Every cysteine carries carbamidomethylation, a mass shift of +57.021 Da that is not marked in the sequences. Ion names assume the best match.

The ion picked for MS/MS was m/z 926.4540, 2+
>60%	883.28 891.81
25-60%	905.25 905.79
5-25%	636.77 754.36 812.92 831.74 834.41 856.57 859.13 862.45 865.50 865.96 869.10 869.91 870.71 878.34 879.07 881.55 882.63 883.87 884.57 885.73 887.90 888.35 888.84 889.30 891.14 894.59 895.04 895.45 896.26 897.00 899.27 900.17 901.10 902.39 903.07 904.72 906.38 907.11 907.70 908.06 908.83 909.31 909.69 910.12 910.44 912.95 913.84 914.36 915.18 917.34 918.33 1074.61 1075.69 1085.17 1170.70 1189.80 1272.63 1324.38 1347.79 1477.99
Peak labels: 1074.61 [y10], 888.35 [y8-H2O], 1170.70 [y11-H2O], 1075.69 [y10 isotope]
Possible identities: {"TCLMTGNPAEEVAIFAK": "fairly confident"}
Chemical formula: C80H130N20O26S2
Calculated mass: 1850.8907 Da
Intensity explained: 5%
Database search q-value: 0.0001
Observed mass: 1850.893 Da
Residues whose order the peaks leave open: T1-N7, P8-K17

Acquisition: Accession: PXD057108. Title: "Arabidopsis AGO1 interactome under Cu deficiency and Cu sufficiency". Sample source (organism): Arabidopsis thaliana. Experimental condition: strain: Col-0; material: seedlings; time: 12 days growth; extract: Strep-Tactin affinity purification of TST-AGO1 complexes. The proteins underwent trypsin digestion. The mass spectrometer used was Orbitrap Fusion, with CID as the fragmentation method. MS2 resolution: low (0.5 m/z tolerance).